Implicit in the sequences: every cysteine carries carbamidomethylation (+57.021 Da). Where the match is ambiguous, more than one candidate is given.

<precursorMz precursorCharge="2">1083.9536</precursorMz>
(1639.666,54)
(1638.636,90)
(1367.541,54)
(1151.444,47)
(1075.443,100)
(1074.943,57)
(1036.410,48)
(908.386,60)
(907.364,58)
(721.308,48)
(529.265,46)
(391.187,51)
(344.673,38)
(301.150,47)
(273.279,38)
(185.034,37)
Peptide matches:
1. KGDVEGSQSQDEGEGSGESER: 0.90
Modifications: none; Error: -0.9 ppm; Cleavages seen: 7 of 20; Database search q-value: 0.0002; Organism: Homo sapiens; Observed mass: 2165.893 Da; Order not shown by the fragments: K1-D3, V4-E5, G6-Q10, G13-E14, G15-E18, S19-R21
Fragment assignments: 301.15 -> b3 | 391.19 -> y3 | 529.27 -> b5 | 721.31 -> y7 | 907.36 -> y9 | 1036.41 -> y10 | 1074.94 -> precursor-H2O^2 | 1075.44 -> precursor-NH3^2 | 1151.44 -> y11 | 1638.64 -> y16

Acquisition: This one is from Homo sapiens. Conditions of this sample: material: retinal pigment epithelium, organelle-enriched fraction; clinical group: no AMD (Minnesota Grading System stage 1). Cleavage enzyme: trypsin. Which instrument? Orbitrap Fusion Lumos.